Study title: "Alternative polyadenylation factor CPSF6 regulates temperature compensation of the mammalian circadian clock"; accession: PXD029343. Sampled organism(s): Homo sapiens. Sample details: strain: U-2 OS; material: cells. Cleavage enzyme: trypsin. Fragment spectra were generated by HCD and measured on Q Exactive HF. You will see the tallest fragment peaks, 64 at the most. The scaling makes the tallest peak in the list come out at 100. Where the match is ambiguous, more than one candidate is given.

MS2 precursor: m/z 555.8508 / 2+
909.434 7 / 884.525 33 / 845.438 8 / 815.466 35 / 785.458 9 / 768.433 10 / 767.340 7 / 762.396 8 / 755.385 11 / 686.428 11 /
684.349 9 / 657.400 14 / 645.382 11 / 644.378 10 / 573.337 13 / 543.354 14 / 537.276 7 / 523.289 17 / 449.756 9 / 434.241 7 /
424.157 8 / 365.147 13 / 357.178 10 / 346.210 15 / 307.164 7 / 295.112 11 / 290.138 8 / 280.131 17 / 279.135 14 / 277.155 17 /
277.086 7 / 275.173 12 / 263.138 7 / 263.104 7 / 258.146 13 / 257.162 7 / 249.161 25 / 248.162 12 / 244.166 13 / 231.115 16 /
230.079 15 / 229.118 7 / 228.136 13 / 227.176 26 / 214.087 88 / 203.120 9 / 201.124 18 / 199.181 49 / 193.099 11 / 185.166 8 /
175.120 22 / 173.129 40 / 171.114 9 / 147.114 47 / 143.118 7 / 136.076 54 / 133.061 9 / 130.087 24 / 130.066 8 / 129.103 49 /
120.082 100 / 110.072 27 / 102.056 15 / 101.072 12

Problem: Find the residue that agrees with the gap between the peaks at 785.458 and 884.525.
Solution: The gap equals 99.067 and corresponds to valine (V), which has a residue mass of 99.068.

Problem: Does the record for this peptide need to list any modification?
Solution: None.

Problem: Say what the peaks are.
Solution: 147.11 y1; 248.16 y2; 543.35 y5; 657.40 y6; 785.46 y7; 884.53 y8; 227.18 b2; 129.10 y1-H2O; 130.09 y1-NH3; 768.43 y7-NH3; 199.18 a2; 101.07 immonium Q

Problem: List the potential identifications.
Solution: LIVQNPVVTK (99%)
Probable co-eluting peptide: FM[Oxidation]ELNLAQK, charge 2, m/z 555.29; its peaks: 275.17 y2; 295.11 b2; 346.21 y3; 424.16 b3; 573.34 y5; 686.43 y6; 815.47 y7